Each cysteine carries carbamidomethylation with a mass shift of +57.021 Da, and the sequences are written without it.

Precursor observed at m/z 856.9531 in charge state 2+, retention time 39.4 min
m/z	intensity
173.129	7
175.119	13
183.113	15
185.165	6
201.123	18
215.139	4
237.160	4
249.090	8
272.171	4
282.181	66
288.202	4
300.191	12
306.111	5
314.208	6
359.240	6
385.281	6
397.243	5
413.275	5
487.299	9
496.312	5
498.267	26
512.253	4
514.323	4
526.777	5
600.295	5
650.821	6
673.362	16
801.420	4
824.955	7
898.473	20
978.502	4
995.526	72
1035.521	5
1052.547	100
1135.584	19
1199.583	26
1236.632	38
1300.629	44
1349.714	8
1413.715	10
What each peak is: 173.129 -> a2, 175.119 -> y1, 183.113 -> b2-H2O, 201.123 -> b2, 215.139 -> internal-IT, 249.090 -> internal-TM[+15.9949], 282.181 -> b3-H2O, 288.202 -> y2, 300.191 -> b3, 306.111 -> internal-TM[+15.9949]G, 314.208 -> internal-TVI, 359.240 -> y3, 385.281 -> a4, 413.275 -> b4, 487.299 -> y4, 496.312 -> b5-H2O, 498.267 -> y9++, 514.323 -> b5, 526.777 -> y10++, 600.295 -> y11++, 650.821 -> y12++, 673.362 -> y6, 801.420 -> y7, 824.955 -> precursor-CH4SO++, 898.473 -> y8, 978.502 -> y9-NH3, 995.526 -> y9, 1035.521 -> y10-NH3, 1052.547 -> y10, 1135.584 -> y11-CH4SO, 1199.583 -> y11, 1236.632 -> y12-CH4SO, 1300.629 -> y12, 1349.714 -> y13-CH4SO, 1413.715 -> y13
Interpretation: VTVITM[+15.9949]GPPQGEQALR
Probability correct: 0.99
Theoretical neutral mass: 1711.8927 Da; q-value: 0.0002

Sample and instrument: Conditions of this sample: organism: Metallosphaera javensis and Candidatus Micrarchaeota ARM-1; material: whole cells; treatment: co-culture with symbiont ARM-1. Digestion protease: trypsin. Data were collected with HCD fragmentation on Orbitrap Exploris 480.